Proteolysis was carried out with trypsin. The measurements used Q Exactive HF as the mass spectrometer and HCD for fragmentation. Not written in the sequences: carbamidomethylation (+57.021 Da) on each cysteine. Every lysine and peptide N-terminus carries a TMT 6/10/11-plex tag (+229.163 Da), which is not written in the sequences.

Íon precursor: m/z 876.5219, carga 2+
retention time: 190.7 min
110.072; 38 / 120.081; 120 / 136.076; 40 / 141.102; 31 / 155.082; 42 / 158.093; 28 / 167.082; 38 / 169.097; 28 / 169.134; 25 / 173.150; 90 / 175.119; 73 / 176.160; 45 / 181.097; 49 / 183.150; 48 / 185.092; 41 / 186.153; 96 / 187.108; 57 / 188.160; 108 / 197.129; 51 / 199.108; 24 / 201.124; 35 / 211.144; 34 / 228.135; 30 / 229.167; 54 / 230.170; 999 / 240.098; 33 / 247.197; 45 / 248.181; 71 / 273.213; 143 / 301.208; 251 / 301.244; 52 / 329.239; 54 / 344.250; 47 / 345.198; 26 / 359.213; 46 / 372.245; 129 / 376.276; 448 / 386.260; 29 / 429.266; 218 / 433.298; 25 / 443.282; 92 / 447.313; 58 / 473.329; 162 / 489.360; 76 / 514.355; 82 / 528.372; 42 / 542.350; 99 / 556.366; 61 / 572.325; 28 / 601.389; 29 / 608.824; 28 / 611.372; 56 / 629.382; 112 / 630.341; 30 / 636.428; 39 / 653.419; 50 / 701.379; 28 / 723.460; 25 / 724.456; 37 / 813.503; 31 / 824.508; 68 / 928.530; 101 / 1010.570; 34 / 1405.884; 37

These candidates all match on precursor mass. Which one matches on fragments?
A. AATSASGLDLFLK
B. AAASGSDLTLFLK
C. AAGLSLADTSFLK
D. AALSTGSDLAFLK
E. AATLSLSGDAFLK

Option C. Count the b and y ions that match: 5 for A, 6 for B, 13 for C, 5 for D and 5 for E.

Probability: 99%
Labelled peaks:
230.17 cleaved tag
376.28 y1
301.21 b1
429.27 b3
273.21 a1
372.25 b2
120.08 F immonium
629.38 b5
928.53 b8
542.35 b4
514.36 a4
489.36 y2
824.51 y5
611.37 b5-H2O
344.25 a2
636.43 y3
724.46 b6-H2O
1010.57 y7
813.50 b7
601.39 a5
723.46 y4